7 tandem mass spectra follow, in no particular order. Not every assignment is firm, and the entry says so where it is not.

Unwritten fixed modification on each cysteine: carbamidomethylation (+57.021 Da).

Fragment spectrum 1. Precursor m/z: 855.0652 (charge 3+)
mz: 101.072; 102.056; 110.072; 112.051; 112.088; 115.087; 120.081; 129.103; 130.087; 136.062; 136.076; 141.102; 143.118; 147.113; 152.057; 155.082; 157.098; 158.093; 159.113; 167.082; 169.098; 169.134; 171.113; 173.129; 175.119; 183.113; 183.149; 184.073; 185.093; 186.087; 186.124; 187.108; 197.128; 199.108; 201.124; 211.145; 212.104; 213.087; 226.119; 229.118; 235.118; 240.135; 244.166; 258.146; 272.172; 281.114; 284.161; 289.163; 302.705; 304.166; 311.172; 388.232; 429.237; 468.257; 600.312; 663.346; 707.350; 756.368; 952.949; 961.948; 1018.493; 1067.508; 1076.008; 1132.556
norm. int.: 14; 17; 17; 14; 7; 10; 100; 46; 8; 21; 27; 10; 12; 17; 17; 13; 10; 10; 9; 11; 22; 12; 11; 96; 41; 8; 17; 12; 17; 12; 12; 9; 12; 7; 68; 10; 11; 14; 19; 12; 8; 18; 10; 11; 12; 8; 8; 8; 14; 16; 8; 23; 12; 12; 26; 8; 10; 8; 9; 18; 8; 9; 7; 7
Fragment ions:
175.12 y(1) +R
289.16 y(2) +N
388.23 y(3) +V
600.31 y(5) +PD
201.12 b(2) +SL
429.24 b(4) +LD
158.09 y(1)-NH3
756.37 y(7)-H3PO4
961.95 y(20)-H3PO4^2
1018.49 y(21)-H3PO4^2
1076.01 y(22)-H3PO4^2
1132.56 y(23)-H3PO4^2
183.11 b(2)-H2O
173.13 a(2)
226.12 internal-AGP
102.06 imm. E
112.09 imm. R-NH3
Likeliest peptide: SLLDIGERPGPSAGPSSSSS[+79.9663]PDVNR isolated at M+1 (low); else SLLDIGERPGPSAGPSSSS[+79.9663]SPDVNR isolated at M+1 (very low)
Positional isomers that this scan does not fully resolve.
Observed mass: 2562.174 Da (M+1 peak)

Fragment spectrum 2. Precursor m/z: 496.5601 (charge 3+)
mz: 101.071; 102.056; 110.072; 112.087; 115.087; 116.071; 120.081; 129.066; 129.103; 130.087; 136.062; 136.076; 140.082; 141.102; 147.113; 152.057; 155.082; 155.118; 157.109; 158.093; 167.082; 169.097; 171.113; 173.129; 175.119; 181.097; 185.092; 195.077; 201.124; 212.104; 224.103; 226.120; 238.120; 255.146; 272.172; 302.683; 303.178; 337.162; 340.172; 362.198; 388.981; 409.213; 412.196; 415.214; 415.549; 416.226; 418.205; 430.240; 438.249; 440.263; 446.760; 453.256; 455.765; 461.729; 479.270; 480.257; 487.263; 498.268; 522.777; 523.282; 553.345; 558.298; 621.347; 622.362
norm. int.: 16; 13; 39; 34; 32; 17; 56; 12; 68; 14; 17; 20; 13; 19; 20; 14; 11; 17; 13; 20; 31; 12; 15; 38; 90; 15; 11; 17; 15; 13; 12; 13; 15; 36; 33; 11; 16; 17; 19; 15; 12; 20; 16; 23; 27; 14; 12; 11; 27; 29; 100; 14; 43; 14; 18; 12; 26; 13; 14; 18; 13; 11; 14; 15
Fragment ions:
175.12 y(1) +R
416.23 y(4) +GPS
487.26 y(5) +A
558.30 y(6) +A
201.12 b(2) +SI
157.11 y(1)-H2O
158.09 y(1)-NH3
173.13 a(2)
112.09 imm. R-NH3
120.08 imm. F
Likeliest peptide: SIAGGSFS[+79.9663]AAAAGPSR isolated at M+1 (very low); else SIAGGS[+79.9663]FSAAAAGPSR isolated at M+1 (very low)
Positional isomers that this scan does not fully resolve.
Observed mass: 1486.658 Da (M+1 peak)

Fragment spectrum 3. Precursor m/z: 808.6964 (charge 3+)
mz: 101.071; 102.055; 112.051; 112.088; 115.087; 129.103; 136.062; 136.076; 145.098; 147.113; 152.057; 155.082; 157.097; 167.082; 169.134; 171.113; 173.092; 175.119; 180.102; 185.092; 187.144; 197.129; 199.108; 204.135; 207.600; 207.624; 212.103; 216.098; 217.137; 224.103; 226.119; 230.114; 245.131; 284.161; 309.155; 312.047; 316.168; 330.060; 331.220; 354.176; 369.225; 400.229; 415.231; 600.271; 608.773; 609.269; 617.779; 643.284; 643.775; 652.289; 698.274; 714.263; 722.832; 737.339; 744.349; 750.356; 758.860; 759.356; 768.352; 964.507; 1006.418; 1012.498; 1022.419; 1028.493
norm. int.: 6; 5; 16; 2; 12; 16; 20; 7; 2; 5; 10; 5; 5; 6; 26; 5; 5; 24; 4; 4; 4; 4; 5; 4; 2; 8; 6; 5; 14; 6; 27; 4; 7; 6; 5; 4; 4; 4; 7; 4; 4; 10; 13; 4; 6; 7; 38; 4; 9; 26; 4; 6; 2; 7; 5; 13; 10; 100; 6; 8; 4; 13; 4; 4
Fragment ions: none
Likeliest peptide: unassigned
Observed mass: 2423.067 Da

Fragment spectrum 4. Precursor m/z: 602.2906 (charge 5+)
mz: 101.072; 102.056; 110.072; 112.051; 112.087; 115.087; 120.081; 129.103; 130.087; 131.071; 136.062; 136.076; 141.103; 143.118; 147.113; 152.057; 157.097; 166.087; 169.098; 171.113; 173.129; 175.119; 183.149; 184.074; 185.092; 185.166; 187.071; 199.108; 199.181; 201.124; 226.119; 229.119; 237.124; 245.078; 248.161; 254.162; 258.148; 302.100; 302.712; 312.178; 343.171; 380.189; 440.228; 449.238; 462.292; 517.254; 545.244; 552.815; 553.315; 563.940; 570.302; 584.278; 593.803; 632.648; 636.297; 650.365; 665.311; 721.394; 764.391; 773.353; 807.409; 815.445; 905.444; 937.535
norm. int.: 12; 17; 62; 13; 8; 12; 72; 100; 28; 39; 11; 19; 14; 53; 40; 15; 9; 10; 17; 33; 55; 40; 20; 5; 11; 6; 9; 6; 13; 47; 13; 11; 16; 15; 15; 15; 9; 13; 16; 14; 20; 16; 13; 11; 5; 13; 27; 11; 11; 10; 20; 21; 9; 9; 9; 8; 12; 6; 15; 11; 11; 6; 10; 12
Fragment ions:
147.11 y(1) +K
248.16 y(2) +T
462.29 y(4) +LT
807.41 y(7) +TED
665.31 y(17)^3
171.11 b(2) +AV
129.10 y(1)-H2O
130.09 y(1)-NH3
905.44 y(16)-NH3^2
143.12 a(2)
302.10 internal-DEG
102.06 imm. E
110.07 imm. H
Likeliest peptide: AVVEDEGISLS[+79.9663]PDSPKKTEHTEDLTTK isolated at M+1 (low); else AVVEDEGISLSPDS[+79.9663]PKKTEHTEDLTTK isolated at M+1 (very low); else AVVEDEGIS[+79.9663]LSPDSPKKTEHTEDLTTK isolated at M+1 (very low)
Positional isomers that this scan does not fully resolve.
Observed mass: 3006.417 Da (M+1 peak)

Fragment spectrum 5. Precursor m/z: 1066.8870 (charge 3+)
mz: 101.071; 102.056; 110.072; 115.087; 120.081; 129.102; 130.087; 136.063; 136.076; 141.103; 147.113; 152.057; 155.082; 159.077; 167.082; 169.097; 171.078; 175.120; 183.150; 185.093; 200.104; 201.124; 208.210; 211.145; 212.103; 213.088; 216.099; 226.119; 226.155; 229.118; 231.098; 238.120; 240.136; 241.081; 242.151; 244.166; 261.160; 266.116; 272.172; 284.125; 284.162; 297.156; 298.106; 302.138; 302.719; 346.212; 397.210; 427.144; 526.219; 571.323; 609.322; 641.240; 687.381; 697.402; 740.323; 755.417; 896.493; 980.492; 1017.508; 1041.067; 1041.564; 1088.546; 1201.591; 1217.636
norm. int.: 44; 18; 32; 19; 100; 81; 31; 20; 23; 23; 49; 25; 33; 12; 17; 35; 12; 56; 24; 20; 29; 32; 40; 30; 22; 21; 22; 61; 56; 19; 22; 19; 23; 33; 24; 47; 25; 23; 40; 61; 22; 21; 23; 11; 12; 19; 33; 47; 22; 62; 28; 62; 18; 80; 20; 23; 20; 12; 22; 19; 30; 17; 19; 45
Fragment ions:
175.12 y(1) +R
697.40 y(7)
896.49 y(9) +AQ
1217.64 y(12) +PSH
609.32 y(12)^2
1041.07 y(20)^2
171.08 b(2)-H2O
284.16 b(3)-H2O
101.07 imm. Q
110.07 imm. H
1041.56 y(20)^2+i
Likeliest peptide: STLPASAPKPS[+79.9663]PPIVDLTQPSHAQPGPAISR isolated at M+1 (low); else S[+79.9663]TLPASAPKPSPPIVDLTQPSHAQPGPAISR isolated at M+1 (very low); else STLPAS[+79.9663]APKPSPPIVDLTQPSHAQPGPAISR isolated at M+1 (very low)
Positional isomers that this scan does not fully resolve.
Observed mass: 3197.639 Da (M+1 peak)

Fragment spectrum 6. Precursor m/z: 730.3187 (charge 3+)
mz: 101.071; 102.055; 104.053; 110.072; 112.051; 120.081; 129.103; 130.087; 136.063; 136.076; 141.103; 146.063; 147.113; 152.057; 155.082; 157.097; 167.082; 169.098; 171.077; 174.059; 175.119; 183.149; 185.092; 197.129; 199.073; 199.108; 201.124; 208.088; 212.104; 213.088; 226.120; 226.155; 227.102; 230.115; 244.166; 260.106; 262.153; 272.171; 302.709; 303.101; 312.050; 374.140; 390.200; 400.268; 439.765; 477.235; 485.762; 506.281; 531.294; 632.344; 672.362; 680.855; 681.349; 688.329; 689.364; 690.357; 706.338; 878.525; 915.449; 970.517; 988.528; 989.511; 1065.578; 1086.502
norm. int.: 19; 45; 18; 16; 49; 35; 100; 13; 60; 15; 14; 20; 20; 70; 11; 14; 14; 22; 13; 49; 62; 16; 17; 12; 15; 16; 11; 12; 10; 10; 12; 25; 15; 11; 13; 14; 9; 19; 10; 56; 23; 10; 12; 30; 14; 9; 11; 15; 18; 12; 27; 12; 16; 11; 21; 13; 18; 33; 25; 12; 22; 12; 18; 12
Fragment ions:
175.12 y(1) +R
262.15 y(2) +S
531.29 y(5) +PAT
689.36 y(7) +SA
915.45 y(9) +PE
260.11 b(2) +MQ
101.07 imm. Q
102.06 imm. E
104.05 imm. M
120.08 imm. F
Likeliest peptide: MQFASPDVQTS[+79.9663]PESAPATSR isolated at M+2 (very low); else MQFAS[+79.9663]PDVQTSPESAPATSR isolated at M+2 (very low); else MQFASPDVQT[+79.9663]SPESAPATSR isolated at M+2 (very low)
Positional isomers that this scan does not fully resolve.
Observed mass: 2187.934 Da (M+2 peak)

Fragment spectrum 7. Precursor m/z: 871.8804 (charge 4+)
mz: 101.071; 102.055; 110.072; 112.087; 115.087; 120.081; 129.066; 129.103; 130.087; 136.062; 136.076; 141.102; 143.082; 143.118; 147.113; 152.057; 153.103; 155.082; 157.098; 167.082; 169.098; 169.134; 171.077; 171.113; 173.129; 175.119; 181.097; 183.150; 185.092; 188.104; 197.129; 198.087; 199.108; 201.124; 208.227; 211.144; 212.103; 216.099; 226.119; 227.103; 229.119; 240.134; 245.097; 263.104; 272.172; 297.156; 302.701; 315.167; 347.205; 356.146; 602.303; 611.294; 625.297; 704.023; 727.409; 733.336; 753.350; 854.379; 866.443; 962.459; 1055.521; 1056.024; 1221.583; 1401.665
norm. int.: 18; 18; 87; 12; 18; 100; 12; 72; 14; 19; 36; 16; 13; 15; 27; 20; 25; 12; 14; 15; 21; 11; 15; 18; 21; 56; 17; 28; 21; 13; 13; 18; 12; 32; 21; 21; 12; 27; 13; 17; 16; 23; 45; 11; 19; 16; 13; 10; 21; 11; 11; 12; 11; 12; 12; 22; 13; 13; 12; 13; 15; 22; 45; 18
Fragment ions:
175.12 y(1) +R
347.21 y(3) +TA
625.30 y(5) +YD
753.35 y(6) +Q
866.44 y(7) +I
1221.58 y(10) +PEE
611.29 y(10)^2
733.34 y(12)^2 +PM[+15.9949]
211.14 b(2) +LP
1401.67 y(12)-CH4SO
183.15 a(2)
356.15 internal-PEE
101.07 imm. Q
102.06 imm. E
110.07 imm. H
112.09 imm. R-NH3
136.08 imm. Y
Likeliest peptide: LPS[+79.9663]EGGSGHDAHQLEEGHVPM[+15.9949]PEEIQYDTAR isolated at M+2 (low); else LPSEGGS[+79.9663]GHDAHQLEEGHVPM[+15.9949]PEEIQYDTAR isolated at M+2 (very low)
Positional isomers that this scan does not fully resolve.
Observed mass: 3483.492 Da (M+2 peak)

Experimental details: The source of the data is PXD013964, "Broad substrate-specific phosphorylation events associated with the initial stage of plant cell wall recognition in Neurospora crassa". In terms of species, the sample is from Neurospora crassa. The protease used was trypsin. MS instrument: Q Exactive.